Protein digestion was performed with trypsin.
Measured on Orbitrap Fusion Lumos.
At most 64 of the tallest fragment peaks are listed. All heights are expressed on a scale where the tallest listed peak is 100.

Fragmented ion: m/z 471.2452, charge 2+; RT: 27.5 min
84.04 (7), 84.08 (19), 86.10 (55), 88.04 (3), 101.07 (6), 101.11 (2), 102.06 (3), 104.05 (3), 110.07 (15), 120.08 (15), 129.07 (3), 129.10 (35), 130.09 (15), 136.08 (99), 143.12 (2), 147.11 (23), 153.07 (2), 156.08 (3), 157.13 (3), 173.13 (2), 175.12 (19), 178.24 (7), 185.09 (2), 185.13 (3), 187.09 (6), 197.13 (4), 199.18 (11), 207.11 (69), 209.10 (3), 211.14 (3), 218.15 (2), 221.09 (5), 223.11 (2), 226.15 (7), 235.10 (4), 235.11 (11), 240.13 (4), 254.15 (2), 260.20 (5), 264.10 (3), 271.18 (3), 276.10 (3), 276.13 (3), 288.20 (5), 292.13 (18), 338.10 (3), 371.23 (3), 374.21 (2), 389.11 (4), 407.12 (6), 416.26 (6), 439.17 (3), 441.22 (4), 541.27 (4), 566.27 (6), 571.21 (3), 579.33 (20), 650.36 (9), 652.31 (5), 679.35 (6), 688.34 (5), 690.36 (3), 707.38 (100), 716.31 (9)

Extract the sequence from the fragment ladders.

For precursor m/z 471.2452 and charge 2+: neutral mass 940.476 Da.

y ions: C-terminus first, starting mass water plus a proton (19.018):
y1 175.12: +156.10 = R
y2 288.20: +113.08 = L/I
y3 416.26: +128.06 = Q
y4 579.33: +163.07 = Y
y5 650.36: +71.03 = A
y6 707.38: +57.02 = G
Spacing between the final y ion and MH+: 234.10 = a gap (could be A + Y, or F + S, or H + P, in either order)

b ions, from the N-terminus, starting at a proton (1.007):
b2 235.11: +234.10 = a gap (could be A + Y, or F + S, or H + P, in either order)
b3 292.13: +57.02 = G

Result: {234.10}GAYQLR, incomplete where a mass is shown. Read L as L or I.

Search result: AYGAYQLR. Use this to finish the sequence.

- AY: calculated 234.100, observed 234.10
Peptide mass: 940.477 Da (calculated).

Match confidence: almost certain
What each peak is: 84.04 is imm. Q-NH3 | 86.10 is imm. L/I | 101.07 is imm. Q | 129.07 is internal-GA | 136.08 is imm. Y | 175.12 is y1+ | 207.11 is a2+ | 221.09 is internal-YG | 235.11 is b2+ | 271.18 is y2-NH3+ | 288.20 is y2+ | 292.13 is b3+ | 416.26 is y3+ | 579.33 is y4+ | 650.36 is y5+ | 690.36 is y6-NH3+ | 707.38 is y6+